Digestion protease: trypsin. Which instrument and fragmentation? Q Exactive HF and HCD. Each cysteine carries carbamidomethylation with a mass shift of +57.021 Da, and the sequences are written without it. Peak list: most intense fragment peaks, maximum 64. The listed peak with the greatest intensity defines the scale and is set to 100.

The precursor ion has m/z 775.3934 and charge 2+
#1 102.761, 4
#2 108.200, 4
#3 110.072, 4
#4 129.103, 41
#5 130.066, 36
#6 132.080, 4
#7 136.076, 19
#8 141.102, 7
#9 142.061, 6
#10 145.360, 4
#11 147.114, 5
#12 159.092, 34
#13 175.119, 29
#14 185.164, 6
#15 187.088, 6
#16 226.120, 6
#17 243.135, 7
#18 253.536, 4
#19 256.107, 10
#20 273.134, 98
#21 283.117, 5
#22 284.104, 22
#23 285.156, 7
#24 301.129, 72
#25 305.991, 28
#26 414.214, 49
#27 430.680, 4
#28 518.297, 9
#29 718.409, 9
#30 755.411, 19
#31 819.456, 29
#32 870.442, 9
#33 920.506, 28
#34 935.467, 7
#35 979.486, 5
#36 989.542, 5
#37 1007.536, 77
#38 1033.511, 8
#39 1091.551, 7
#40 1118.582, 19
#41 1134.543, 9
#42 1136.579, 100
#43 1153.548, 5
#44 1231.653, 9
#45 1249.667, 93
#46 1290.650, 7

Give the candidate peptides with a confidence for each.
{"NWLESTTSLTIER": "very high, 99%"}

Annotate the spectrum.
159.092 immonium W | 175.119 y1 | 243.135 int. LE | 273.134 a2 | 283.117 b2-18 | 284.104 b2-17 | 301.129 b2 | 414.214 b3 | 518.297 y4 | 718.409 y6 | 819.456 y7 | 920.506 y8 | 1007.536 y9 | 1136.579 y10 | 1231.653 y11-18 | 1249.667 y11

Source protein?
Uncharacterized protein (CD630_05890, Q189D4), residues 322 to 334.

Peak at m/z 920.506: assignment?
Identity of m/z 920.506: y8 - the last 8 residues (TTSLTIER), charge 1+.